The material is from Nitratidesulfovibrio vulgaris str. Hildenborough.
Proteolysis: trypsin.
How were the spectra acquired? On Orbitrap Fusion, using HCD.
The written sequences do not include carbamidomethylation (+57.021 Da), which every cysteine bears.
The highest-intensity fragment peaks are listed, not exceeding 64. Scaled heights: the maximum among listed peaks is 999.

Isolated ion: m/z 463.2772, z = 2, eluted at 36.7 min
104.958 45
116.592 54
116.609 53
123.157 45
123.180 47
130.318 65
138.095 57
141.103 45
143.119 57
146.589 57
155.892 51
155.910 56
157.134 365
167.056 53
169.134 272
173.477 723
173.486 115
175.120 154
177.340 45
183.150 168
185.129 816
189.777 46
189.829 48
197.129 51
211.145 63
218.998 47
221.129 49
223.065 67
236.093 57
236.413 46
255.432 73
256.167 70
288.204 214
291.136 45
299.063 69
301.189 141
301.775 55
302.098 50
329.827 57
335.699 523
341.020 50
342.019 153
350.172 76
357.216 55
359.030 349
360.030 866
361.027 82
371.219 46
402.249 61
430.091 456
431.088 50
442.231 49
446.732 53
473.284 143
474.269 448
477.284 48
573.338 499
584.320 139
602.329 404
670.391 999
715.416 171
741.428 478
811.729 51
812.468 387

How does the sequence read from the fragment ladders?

The 2+ precursor at m/z 463.2772 corresponds to a neutral mass of 924.540 Da.

Here is the y series, read from the C-terminus and starting from water plus a proton (19.018):
y1 175.120: +156.102 = R
y2 288.204: +113.084 = L/I
y 474.269: +186.065 = possibly W, or A + D, or E + G
y 573.338: +99.069 = V
y 670.391: +97.053 = P
y 741.428: +71.037 = A
y 812.468: +71.040 = A
Subtracting the last y ion from MH+: 113.08 = L/I

b ions, from the N-terminus, starting at a proton (1.007):
b2 185.129: +184.122 = possibly A + L/I
b3 256.167: +71.038 = A

Sequence with mass gaps: LAAPV[186.065]LR. Each L may be isoleucine.

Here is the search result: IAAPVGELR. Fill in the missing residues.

- GE: calculated 186.064, observed 186.065
Calculated mass 924.539 Da; observed 924.540 Da.

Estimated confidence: 0.99
Assigned peaks: a(2) = 157.134 | internal PV-28 = 169.134 | y(1) = 175.120 | b(2) = 185.129 | internal PV = 197.129 | b(3) = 256.167 | y(2) = 288.204 | y(6)^2 = 335.699 | y(7)^2 = 371.219 | y(4) = 474.269 | y(5) = 573.338 | y(6) = 670.391 | y(7) = 741.428 | y(8) = 812.468